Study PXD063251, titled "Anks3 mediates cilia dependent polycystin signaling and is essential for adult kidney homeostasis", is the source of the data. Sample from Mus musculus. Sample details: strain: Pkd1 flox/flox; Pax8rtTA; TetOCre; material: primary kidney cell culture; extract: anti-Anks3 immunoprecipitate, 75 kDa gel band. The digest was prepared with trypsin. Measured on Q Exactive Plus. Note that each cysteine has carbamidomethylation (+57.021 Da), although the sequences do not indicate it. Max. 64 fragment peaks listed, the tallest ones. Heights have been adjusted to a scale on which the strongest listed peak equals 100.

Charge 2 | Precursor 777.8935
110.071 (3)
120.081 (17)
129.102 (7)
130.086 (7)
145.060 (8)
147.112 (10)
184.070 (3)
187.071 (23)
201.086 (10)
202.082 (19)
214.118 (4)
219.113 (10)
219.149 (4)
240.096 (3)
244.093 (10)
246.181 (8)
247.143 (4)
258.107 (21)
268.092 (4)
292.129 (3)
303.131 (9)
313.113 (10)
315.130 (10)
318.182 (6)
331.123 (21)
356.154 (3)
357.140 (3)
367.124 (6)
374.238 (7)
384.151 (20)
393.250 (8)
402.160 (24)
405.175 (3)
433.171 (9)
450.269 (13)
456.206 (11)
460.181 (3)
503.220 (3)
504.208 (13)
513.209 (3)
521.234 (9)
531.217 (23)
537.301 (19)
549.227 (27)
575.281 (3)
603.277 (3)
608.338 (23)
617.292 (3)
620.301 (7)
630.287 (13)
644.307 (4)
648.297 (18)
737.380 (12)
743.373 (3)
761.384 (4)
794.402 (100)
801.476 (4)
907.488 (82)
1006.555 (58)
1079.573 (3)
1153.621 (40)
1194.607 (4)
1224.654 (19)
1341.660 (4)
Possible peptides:
* SGGEAFVLGEASGFVK: 99%
Modifications: none
Calculated monoisotopic mass: 1553.7726 Da
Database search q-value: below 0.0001
Order not fixed by the main ion series: S1-G2
Fragment annotation:
y(1)	147.11
y(2)	246.18
y(3)	393.25
y(4)	450.27
y(5)	537.30
y(6)	608.34
y(7)	737.38
y(8)	794.40
y(9)	907.49
y(10)	1006.56
y(11)	1153.62
y(12)	1224.65
b(2)	145.06
b(3)	202.08
b(4)	331.12
b(5)	402.16
b(6)	549.23
b(7)	648.30
b(8)	761.38
y(1)-H2O	129.10
y(1)-NH3	130.09
b(3)-H2O	184.07
b(4)-H2O	313.11
b(5)-H2O	384.15
b(6)-H2O	531.22
b(7)-H2O	630.29
b(8)-H2O	743.37
a(4)	303.13
a(6)	521.23
a(7)	620.30
internal-GE	187.07
internal-EA	201.09
internal-AF	219.11
internal-FV-CO	219.15
internal-GEA-H2O	240.10
internal-GGE	244.09
internal-FV	247.14
internal-GEA	258.11
internal-SGF	292.13
internal-GGEA	315.13
internal-AFV	318.18
internal-GEAF	405.18
Imm-F	120.08